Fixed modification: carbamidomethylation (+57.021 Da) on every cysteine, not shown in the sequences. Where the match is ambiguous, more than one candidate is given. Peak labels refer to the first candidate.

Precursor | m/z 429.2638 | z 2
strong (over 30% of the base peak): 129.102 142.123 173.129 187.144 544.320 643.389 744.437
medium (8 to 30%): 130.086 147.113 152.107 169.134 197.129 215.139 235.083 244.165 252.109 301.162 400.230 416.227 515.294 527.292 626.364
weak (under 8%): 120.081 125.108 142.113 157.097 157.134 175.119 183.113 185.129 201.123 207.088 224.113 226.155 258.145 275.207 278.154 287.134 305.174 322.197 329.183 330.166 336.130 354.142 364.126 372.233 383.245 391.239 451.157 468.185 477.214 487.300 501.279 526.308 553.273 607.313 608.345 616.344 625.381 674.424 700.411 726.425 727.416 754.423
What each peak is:
147.113: y_1 +K
244.165: y_2 +P
487.300: y_4 +SR
544.320: y_5 +G
643.389: y_6 +V
322.197: y_6(2+)
744.437: y_7 +T
215.139: b_2 +LT
129.102: y_1-H2O
130.086: y_1-NH3
226.155: y_2-H2O
383.245: y_3-NH3
526.308: y_5-H2O
527.292: y_5-NH3
625.381: y_6-H2O
626.364: y_6-NH3
726.425: y_7-H2O
727.416: y_7-NH3
197.129: b_2-H2O
187.144: a_2
157.097: int(VG)
173.129: int(TV-CO)
183.113: int(TV-H2O)
201.123: int(TV)
258.145: int(TVG)
301.162: int(GSR)
400.230: int(VGSR)
Possible sequences:
1. LTVGSRPK: confident, 99%
Mass error: -0.0 ppm; Share of listed intensity explained: 71%; Bonds covered: 6 of 7; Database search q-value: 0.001; Source protein: Flagellar motor switch protein FliM (fliM, F7IW30); Organism: Treponema denticola; Order not shown by the fragments: S5-R6

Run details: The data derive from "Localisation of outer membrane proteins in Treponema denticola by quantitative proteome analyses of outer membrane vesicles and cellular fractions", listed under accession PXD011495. The sample is from Treponema denticola ATCC 35405. The sample: strain: ATCC 35405. Proteins were proteolysed with trypsin. Instrument: Q Exactive.